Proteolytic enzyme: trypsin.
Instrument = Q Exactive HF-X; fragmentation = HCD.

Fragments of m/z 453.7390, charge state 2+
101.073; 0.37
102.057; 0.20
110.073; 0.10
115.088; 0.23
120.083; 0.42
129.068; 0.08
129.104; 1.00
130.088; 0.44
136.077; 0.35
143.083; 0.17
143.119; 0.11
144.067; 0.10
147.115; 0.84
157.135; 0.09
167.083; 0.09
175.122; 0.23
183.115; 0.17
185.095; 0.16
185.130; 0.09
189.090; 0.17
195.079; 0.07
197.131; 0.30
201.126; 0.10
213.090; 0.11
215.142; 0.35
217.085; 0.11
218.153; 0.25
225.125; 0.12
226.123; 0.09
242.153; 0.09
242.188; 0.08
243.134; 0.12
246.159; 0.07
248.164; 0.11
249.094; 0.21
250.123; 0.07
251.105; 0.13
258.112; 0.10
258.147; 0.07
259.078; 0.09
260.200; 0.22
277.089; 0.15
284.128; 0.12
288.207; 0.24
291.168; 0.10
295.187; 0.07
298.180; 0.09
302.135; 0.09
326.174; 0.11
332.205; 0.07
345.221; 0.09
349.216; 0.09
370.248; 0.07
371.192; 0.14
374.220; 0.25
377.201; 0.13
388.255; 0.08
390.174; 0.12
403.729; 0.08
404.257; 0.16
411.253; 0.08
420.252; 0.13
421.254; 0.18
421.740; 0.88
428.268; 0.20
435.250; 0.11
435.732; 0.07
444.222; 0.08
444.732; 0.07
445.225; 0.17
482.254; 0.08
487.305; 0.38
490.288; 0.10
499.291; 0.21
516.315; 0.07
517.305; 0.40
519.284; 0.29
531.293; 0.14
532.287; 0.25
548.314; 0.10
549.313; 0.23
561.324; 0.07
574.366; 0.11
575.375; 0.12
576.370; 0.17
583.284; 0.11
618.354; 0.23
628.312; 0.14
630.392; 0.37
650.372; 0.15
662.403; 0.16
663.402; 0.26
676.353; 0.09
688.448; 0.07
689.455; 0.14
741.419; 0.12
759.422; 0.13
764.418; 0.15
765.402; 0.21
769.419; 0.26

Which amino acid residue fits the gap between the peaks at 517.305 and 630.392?
A gap of 113.087 fits leucine or isoleucine (L/I), residue mass 113.084.

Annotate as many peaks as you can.
- 101.07: immonium Q
- 102.06: immonium E
- 129.10: y1-H2O
- 130.09: y1-NH3
- 147.12: y1
- 213.09: b2-CH4SO
- 242.19: y2-H2O
- 249.09: a2
- 259.08: b2-H2O
- 260.20: y2
- 277.09: b2
- 326.17: b3-CH4SO
- 370.25: y3-H2O
- 390.17: b3
- 421.74: precursor-CH4SO^2
- 444.73: precursor-H2O^2
- 445.23: precursor-NH3^2
- 499.29: y4-H2O
- 517.31: y4
- 630.39: y5
- 741.42: y6-H2O

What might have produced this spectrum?
M[Oxidation]EIEQLK
Posterior probability: 0.99

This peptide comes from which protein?
Ribonuclease R (rnr, A0AB35FX91, Leuconostoc gelidum), residues 1 to 7 (not unique: other genes encoding it, 3).

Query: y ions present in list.
y1, y2, y4 and y5.

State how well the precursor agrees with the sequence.
Error +11.7 ppm vs. calculated m/z 453.7337.

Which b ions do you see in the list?
b2 and b3.